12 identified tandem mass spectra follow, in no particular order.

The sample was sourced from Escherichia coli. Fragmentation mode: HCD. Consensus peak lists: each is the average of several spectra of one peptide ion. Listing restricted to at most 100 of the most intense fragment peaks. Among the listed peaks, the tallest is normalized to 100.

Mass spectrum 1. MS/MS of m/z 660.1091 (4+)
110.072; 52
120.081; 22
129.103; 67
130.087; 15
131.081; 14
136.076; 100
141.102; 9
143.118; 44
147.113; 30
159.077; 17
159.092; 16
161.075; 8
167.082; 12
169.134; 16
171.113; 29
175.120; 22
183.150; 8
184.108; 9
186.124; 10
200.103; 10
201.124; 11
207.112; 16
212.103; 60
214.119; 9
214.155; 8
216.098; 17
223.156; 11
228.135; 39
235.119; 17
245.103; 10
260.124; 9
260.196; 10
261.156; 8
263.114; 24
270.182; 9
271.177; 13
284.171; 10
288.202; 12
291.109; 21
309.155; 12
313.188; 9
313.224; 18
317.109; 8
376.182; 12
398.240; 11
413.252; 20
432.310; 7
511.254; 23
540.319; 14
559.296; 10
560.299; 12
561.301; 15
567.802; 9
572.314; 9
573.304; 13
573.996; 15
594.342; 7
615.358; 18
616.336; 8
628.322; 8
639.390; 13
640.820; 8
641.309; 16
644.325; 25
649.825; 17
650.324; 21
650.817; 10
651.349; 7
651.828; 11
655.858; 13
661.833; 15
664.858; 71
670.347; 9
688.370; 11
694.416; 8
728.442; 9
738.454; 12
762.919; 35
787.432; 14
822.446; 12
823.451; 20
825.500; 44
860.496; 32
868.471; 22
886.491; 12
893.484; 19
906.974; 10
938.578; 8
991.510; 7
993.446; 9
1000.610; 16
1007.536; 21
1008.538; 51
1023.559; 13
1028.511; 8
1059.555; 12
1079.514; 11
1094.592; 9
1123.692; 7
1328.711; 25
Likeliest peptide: VAGLVAAGVYPN[+0.9840]PVPHAHVVTTTTHK
How sure: 0.99
Elemental formula: C120H189N33O34; Protein: Serine hydroxymethyltransferase (glyA, P0A825); Position in protein: 204-229; Order not shown by the fragments: V1-A2, L4-G8, Y10-N12, P13-V14
Annotation: 110.072 Imm-H, 129.103 y1-18, 130.087 y1-17, 136.076 Imm-Y, 143.118 a2, 147.113 y1, 171.113 b2, 184.108 y3-18^2, 200.103 AAG internal, 228.135 b3, 270.182 GLV internal, 284.171 y2, 616.336 y11^2, 639.390 b8, 655.858 precursor-17^4, 664.858 y12^2, 670.347 y6-18, 688.370 y6, 738.454 b9, 762.919 y14^2, 787.432 y7, 886.491 y8, 991.510 y18-17^2, 1023.559 y9, 1094.592 y10, 1328.711 y12

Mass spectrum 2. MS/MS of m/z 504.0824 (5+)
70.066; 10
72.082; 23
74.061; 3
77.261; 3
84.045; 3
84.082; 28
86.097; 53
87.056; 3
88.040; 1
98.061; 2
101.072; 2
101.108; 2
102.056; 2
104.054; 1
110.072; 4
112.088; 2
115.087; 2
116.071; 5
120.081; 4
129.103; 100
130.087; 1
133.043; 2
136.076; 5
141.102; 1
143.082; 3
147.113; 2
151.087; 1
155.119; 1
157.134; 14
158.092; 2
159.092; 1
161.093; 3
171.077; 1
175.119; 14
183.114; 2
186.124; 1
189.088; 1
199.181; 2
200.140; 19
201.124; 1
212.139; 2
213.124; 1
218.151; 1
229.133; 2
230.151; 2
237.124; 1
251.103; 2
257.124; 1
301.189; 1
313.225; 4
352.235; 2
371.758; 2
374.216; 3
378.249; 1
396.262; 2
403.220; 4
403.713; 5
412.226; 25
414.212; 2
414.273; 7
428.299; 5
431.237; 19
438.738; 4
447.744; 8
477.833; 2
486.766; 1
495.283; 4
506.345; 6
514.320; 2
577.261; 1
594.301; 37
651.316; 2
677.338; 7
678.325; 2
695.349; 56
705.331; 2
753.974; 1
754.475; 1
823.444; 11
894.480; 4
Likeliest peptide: VDHGKTTLTAAITTVLAKTYGGAAR
How sure: 0.90
Elemental formula: C110H186N32O35; Order not shown by the fragments: V1-L16, G22-A24
Annotation: 72.082 Imm-V, 74.061 Imm-T, 84.082 Imm-K-17, 86.097 Imm-L/I, 88.040 Imm-D, 101.108 Imm-K, 110.072 Imm-H, 112.088 Imm-R-17, 115.087 AA-28 internal, 136.076 Imm-Y, 143.082 AA internal, 158.092 y1-17, 175.119 y1, 183.114 TV-18 internal, 186.124 GK internal, 200.140 AK internal, 201.124 TV internal, 212.139 KT-18 internal, 229.133 y2-17, 230.151 KT internal, 257.124 GGAA internal, 301.189 AKT internal, 313.225 LAK internal, 374.216 y4, 403.713 y8-17^2, 412.226 y8^2, 414.212 y5-17, 414.273 LAKT internal, 431.237 y5, 438.738 y9-18^2, 447.744 y9^2, 495.283 y10-18^2, 594.301 y6, 677.338 y7-18, 678.325 y7-17, 695.349 y7, 823.444 y8, 894.480 y9

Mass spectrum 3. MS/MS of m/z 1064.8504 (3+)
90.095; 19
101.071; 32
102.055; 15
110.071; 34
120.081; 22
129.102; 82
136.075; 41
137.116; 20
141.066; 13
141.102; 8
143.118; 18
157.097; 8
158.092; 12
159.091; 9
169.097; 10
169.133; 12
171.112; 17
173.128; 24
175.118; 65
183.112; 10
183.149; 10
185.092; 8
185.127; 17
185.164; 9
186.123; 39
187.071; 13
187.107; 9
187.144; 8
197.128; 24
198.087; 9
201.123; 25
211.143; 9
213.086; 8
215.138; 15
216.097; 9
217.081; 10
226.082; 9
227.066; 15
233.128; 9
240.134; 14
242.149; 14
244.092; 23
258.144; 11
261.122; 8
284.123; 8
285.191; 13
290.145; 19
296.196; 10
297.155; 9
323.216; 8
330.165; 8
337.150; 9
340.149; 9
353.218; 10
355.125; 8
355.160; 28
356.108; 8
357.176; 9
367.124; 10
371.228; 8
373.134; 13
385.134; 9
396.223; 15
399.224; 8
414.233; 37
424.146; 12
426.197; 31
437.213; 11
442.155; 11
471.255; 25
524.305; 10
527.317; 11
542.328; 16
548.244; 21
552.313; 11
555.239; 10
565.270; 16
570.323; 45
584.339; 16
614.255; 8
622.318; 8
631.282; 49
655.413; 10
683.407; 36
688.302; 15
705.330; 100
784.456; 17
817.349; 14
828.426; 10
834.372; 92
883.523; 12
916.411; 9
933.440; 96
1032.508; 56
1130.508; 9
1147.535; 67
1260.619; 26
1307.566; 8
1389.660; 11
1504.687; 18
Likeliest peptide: VGKEGVITVEDGTGLQDELDVVEGMQFDRG
How sure: 0.90
Elemental formula: C135H218N36O51S; Protein: Chaperonin GroEL (groEL, P0A6F5); Position in protein: 169-198; Order not shown by the fragments: V1-G2, E10-G30
Annotation: 101.071 Imm-Q, 102.055 Imm-E, 120.081 Imm-F, 129.102 a2, 157.097 b2, 285.191 b3, 396.223 b4-18, 414.233 b4, 471.255 b5, 542.328 a6, 552.313 b6-18, 570.323 b6, 655.413 a7, 683.407 b7, 784.456 b8, 883.523 b9

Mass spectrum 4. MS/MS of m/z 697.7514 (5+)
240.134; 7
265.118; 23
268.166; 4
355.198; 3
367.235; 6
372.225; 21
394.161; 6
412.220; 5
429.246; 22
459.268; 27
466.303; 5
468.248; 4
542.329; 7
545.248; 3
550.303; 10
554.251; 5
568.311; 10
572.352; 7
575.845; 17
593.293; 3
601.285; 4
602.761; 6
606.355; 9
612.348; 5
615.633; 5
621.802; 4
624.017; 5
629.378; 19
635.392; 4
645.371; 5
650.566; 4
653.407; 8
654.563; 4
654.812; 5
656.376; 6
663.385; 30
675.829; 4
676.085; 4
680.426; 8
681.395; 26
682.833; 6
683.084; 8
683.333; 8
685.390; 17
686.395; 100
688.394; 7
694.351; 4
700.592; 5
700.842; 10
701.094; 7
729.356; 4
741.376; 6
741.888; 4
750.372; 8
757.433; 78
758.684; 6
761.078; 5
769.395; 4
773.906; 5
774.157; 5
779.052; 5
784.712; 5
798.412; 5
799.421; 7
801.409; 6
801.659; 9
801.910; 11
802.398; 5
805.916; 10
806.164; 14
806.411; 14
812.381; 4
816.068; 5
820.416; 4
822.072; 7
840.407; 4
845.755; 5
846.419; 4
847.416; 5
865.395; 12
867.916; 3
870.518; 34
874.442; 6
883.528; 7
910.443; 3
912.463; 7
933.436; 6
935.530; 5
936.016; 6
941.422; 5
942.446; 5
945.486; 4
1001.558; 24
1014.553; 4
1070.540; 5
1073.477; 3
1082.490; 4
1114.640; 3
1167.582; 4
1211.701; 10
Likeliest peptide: TYEEKVN[+0.9840]SHN[+0.9840]GEELRGYHKPIMLAGGIGNIR
How sure: 0.99
Elemental formula: C151H238N44O49S; Protein: Phosphoribosylformylglycinamidine synthase (purL, P15254); Position in protein: 391-421; Order not shown by the fragments: T1-Y2, E4-K5, S8-H9, G11-H18, G28-R31
Annotation: 265.118 b2, 394.161 b3, 459.268 y4, 545.248 b9^2, 572.352 y5, 602.761 b10^2, 606.355 y12^2, 612.348 y6-17, 629.378 y6, 686.395 y7, 694.351 precursor-17^5, 750.372 b6, 757.433 y8, 758.684 b19^3, 761.078 y21^3, 799.421 y22^3, 865.395 b7, 870.518 y9, 912.463 y25^3, 945.486 y26^3, 1001.558 y10, 1073.477 b18^2, 1114.640 y11, 1211.701 y12

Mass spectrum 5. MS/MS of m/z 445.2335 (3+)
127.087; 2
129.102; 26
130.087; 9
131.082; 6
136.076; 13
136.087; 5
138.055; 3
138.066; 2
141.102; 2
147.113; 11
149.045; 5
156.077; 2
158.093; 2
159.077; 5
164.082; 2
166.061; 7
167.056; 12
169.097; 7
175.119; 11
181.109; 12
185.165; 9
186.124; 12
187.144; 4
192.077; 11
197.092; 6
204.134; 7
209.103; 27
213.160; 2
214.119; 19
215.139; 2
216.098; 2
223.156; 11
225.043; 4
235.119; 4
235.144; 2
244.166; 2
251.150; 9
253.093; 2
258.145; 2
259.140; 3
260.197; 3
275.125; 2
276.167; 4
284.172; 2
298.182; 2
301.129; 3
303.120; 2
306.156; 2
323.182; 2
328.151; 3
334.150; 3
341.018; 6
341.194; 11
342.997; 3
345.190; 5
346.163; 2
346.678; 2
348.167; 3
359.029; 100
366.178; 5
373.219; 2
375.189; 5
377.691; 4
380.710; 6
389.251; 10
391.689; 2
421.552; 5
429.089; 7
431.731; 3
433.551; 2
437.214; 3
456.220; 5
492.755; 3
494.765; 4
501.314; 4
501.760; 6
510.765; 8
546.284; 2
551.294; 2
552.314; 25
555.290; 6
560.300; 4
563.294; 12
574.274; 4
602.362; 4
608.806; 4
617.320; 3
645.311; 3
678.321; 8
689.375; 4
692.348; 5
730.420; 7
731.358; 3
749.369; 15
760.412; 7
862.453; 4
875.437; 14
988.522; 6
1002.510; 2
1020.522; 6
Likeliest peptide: VN[+0.9840]VGTIGHVDHGK
How sure: 0.99
Elemental formula: C57H92N18O19; Order not shown by the fragments: V1-N2, G4-T5
Annotation: 129.102 y1-18, 130.087 y1-17, 147.113 y1, 186.124 y2-18, 197.092 b2-18, 204.134 y2, 323.182 y3-18, 341.194 y3, 346.678 y6^2, 375.189 y7^2, 431.731 y8^2, 456.220 y4, 501.760 y10-18^2, 510.765 y10^2, 551.294 y11-18^2, 555.290 y5, 560.300 y11^2, 608.806 y12-18^2, 692.348 y6, 731.358 y7-18, 749.369 y7, 862.453 y8, 1002.510 y10-18, 1020.522 y10

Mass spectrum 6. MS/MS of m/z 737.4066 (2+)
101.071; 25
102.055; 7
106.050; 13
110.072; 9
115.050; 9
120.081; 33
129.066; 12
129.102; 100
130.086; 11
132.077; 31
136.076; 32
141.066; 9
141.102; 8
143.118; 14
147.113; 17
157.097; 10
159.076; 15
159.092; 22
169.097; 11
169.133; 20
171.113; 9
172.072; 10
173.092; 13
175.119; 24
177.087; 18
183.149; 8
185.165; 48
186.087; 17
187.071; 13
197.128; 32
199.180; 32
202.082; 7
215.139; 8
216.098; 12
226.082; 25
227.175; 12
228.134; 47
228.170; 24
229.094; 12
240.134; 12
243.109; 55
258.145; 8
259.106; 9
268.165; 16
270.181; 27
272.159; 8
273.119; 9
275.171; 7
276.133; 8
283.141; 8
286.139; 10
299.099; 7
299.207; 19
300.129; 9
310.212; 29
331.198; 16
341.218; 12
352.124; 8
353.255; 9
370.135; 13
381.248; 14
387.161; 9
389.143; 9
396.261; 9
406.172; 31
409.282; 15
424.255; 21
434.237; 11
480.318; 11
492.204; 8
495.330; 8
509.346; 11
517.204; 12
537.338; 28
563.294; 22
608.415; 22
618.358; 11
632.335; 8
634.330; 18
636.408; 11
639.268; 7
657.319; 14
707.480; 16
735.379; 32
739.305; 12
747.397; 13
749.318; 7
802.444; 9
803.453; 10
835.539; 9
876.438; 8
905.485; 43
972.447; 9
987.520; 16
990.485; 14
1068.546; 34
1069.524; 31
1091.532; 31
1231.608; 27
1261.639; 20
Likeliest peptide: VKAPVIVQFSNGGAS
How sure: 0.90
Elemental formula: C66H108N18O20; Protein: Fructose-bisphosphate aldolase class 2 (fbaA, P0AB71); Position in protein: 53-67; Order not shown by the fragments: V1-K2, S10-G13
Annotation: 101.071 Imm-Q, 106.050 y1, 120.081 Imm-F, 159.076 y2-18, 177.087 y2, 216.098 y3-18, 228.170 b2, 273.119 y4-18, 299.207 b3, 387.161 y5-18, 396.261 b4, 492.204 y6, 495.330 b5, 608.415 b6, 639.268 y7, 707.480 b7, 749.318 y8-18, 835.539 b8

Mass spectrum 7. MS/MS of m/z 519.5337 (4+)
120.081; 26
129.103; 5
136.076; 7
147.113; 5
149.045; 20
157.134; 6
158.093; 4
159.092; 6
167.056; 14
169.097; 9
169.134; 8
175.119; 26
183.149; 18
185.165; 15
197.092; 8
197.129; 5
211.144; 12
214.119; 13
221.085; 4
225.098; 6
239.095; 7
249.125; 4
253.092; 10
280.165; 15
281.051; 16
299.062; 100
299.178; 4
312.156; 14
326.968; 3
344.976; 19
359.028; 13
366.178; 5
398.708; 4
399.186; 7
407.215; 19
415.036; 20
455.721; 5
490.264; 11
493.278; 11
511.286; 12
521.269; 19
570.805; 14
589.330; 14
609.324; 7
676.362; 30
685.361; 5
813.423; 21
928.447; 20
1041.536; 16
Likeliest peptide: VNPLSPVDLVIDHSVTVDR
How sure: 0.99
Elemental formula: C91H151N25O30; Protein: Aconitate hydratase A (acnA, P25516); Position in protein: 117-135; Order not shown by the fragments: V1-N2, P3-S5, P6-L9, T16-D18
Annotation: 158.093 y1-17, 175.119 y1, 197.092 b2-17, 214.119 b2, 312.156 PVD internal, 366.178 IDH internal, 399.186 SPVD internal, 407.215 y7^2, 455.721 y8-18^2, 490.264 y4, 493.278 b5-18, 511.286 b5, 521.269 y9^2, 570.805 y10^2, 589.330 y5, 609.324 PLSPVD internal, 676.362 y6, 813.423 y7, 928.447 y8, 1041.536 y9

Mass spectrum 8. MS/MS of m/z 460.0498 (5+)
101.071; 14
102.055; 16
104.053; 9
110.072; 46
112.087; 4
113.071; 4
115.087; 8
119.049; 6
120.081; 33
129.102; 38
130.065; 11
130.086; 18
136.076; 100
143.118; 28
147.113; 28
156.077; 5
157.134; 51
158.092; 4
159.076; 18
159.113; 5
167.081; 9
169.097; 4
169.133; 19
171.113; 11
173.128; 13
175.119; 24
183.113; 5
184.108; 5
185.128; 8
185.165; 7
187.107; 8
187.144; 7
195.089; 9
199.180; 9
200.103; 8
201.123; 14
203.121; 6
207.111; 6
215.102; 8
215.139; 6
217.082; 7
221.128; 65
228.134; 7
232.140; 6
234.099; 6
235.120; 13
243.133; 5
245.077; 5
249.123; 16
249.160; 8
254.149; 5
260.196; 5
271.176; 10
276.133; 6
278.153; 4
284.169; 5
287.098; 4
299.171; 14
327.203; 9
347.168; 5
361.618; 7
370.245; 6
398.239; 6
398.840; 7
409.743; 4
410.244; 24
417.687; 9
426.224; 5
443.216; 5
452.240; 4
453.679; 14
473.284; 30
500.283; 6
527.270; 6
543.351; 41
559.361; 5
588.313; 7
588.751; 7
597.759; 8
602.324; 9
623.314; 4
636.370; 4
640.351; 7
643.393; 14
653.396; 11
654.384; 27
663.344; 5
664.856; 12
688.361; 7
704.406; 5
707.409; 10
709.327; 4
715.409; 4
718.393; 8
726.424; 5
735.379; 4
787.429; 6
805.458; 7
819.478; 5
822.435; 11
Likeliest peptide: VAAGVYPNPVPHAHVVTTTTHK
How sure: 0.90
Elemental formula: C104H162N30O29; Protein: Serine hydroxymethyltransferase (glyA, P0A825); Position in protein: 208-229; Order not shown by the fragments: V1-A2, A3-G4, Y6-V10, P11-V15
Annotation: 110.072 Imm-H, 129.102 y1-18, 130.086 y1-17, 136.076 Imm-Y, 143.118 a2, 147.113 y1, 171.113 b2, 184.108 y3-18^2, 200.103 AAG internal, 228.134 AGV internal, 271.176 a4, 284.169 y2, 299.171 b4, 370.245 a5, 398.239 b5, 443.216 PHAH internal, 640.351 b7-18, 664.856 y12^2, 688.361 y6, 787.429 y7

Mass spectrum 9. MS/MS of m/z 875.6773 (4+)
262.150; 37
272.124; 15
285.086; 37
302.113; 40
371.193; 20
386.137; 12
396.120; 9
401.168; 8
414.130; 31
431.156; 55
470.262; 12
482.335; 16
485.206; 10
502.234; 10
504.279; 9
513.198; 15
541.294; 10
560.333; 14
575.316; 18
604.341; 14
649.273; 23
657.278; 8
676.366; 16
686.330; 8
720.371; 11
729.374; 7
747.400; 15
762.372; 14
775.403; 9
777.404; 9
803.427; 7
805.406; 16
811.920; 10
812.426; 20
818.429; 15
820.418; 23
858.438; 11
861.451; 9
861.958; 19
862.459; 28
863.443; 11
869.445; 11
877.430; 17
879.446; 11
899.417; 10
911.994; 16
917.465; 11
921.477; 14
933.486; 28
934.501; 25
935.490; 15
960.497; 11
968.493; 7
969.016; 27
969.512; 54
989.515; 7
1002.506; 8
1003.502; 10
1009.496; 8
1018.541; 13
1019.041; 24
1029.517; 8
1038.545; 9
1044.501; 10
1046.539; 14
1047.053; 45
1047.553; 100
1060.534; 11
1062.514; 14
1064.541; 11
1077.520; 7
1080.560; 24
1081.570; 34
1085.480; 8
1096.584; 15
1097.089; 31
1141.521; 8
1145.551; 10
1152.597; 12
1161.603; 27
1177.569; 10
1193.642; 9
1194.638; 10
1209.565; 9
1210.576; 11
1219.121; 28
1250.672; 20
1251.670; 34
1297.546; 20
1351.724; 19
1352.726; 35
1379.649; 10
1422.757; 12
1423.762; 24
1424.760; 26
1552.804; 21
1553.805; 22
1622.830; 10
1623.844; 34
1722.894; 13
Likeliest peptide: VAVQYIEAWISGNGC[+57.0215]VPIYGLM[+15.9949]EDAATAEISR
How sure: 0.90
Elemental formula: C154H239N39O50S2; Protein: Malate synthase A (aceB, P08997); Position in protein: 424-455; Order not shown by the fragments: V1-E7, A8-W9, I10-Y19, G20-L21, E29-I30, S31-R32
Annotation: 262.150 y2, 504.279 y4, 575.316 y5, 676.366 y6, 729.374 y7-18, 747.400 y7, 803.427 b7, 818.429 y8, 917.465 y17-18^2, 933.486 y9, 934.501 y9 M+1, 935.490 y9 M+2, 1044.501 y10-18, 1060.534 b9, 1062.514 y10, 1145.551 y11-64, 1209.565 y11, 1210.576 y11 M+1, 1379.649 y13

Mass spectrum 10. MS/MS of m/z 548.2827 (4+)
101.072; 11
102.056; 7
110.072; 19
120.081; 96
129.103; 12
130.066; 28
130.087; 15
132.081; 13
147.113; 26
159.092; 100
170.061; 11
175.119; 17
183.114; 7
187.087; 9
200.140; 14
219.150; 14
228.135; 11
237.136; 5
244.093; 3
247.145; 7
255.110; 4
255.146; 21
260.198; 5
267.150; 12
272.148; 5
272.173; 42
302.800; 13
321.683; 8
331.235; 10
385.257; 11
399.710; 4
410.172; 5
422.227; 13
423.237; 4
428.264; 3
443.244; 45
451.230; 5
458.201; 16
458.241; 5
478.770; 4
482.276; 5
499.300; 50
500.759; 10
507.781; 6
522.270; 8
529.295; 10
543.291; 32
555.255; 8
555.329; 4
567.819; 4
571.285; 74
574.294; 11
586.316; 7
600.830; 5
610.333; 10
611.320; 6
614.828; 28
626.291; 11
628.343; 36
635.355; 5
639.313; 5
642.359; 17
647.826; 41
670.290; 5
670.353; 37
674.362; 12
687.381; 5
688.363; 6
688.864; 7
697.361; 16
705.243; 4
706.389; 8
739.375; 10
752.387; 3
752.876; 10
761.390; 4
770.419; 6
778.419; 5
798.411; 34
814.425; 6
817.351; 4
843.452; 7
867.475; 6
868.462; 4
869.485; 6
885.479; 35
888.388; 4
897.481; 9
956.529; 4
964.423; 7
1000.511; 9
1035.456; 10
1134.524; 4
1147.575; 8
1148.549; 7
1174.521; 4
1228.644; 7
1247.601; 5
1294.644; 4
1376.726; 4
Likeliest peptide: VDVHAIAHLTGGGFWEN[+0.9840]IPR
How sure: 0.99
Elemental formula: C100H148N28O28; Protein: Phosphoribosylformylglycinamidine cyclo-ligase (purM, P08178); Position in protein: 240-259; Order not shown by the fragments: V1-H4, W15-N17
Annotation: 102.056 Imm-E, 110.072 Imm-H, 120.081 Imm-F, 159.092 Imm-W, 175.119 y1, 255.146 y2-17, 272.173 y2, 385.257 y3, 422.227 b8^2, 423.237 a4, 451.230 b4, 478.770 b9^2, 482.276 y4-18, 522.270 b5, 529.295 b10^2, 586.316 b12^2, 611.320 y5-18, 614.828 b13^2, 635.355 b6, 688.363 b14^2, 688.864 b14^2 M+1, 706.389 b7, 843.452 b8, 956.529 b9, 1228.644 b13

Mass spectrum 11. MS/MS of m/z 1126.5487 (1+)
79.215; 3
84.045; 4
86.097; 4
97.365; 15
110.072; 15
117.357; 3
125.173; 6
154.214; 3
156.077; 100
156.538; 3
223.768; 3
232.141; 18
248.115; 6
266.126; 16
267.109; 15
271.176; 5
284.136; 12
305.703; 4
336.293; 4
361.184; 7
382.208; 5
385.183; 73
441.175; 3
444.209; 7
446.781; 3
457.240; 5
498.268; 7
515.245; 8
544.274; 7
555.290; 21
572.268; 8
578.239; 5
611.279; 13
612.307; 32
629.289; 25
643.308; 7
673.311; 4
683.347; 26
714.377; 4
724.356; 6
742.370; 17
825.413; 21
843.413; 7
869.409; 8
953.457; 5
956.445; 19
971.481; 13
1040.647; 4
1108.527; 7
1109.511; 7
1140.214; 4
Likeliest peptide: VASGEAGGITQH
How sure: 0.99
Elemental formula: C46H75N15O18; Protein: Translation initiation factor IF-2 (infB, P0A705); Position in protein: 416-427; Order not shown by the fragments: V1-A2, G4-E5
Annotation: 84.045 Imm-E-18, 86.097 Imm-L/I, 110.072 Imm-H, 156.077 y1, 266.126 y2-18, 284.136 y2, 385.183 y3, 444.209 b5, 498.268 y4, 515.245 b6, 544.274 a7, 555.290 y5, 572.268 b7, 611.279 b8-18, 612.307 y6, 629.289 b8, 683.347 y7, 714.377 a9, 724.356 b9-18, 742.370 b9, 825.413 b10-18, 843.413 b10, 869.409 y9, 956.445 y10, 971.481 b11

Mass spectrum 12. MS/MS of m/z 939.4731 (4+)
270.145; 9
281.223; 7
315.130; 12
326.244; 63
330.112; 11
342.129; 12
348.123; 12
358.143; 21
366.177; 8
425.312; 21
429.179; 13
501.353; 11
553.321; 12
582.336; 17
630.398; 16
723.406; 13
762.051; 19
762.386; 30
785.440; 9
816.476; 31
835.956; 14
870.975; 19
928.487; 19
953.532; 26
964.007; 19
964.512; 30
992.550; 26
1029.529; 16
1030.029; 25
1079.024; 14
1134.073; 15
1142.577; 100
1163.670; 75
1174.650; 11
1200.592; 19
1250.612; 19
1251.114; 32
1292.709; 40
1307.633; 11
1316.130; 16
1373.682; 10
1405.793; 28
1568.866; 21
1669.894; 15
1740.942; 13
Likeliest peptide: VILVN[+0.9840]SN[+0.9840]PATIMTDPEMADATYIEPIHWEVVRK
How sure: 0.99
Elemental formula: C168H264N40O53S2; Protein: Carbamoyl phosphate synthase large chain (carB, P00968); Position in protein: 44-76; Order not shown by the fragments: V1-L3, N5-I11, T13-D14, P15-E16, P25-I26, V30-K33
Annotation: 270.145 PAT internal, 326.244 b3, 330.112 MTD-18 internal, 342.129 DPE internal, 348.123 MTD internal, 358.143 PEM internal, 425.312 b4, 429.179 PEMA internal, 501.353 y4, 582.336 y9^2, 630.398 y5, 762.051 y19^3, 762.386 PIHWEV internal, 816.476 y6, 870.975 y14^2, 928.487 y15^2, 953.532 y7, 964.007 y16^2, 964.512 y16^2 M+1, 1029.529 y17^2, 1030.029 y17^2 M+1, 1134.073 y19-17^2, 1142.577 y19^2, 1163.670 y9, 1250.612 y21^2, 1251.114 y21^2 M+1, 1292.709 y10, 1307.633 y22-17^2, 1316.130 y22^2, 1405.793 y11, 1568.866 y12, 1669.894 y13, 1740.942 y14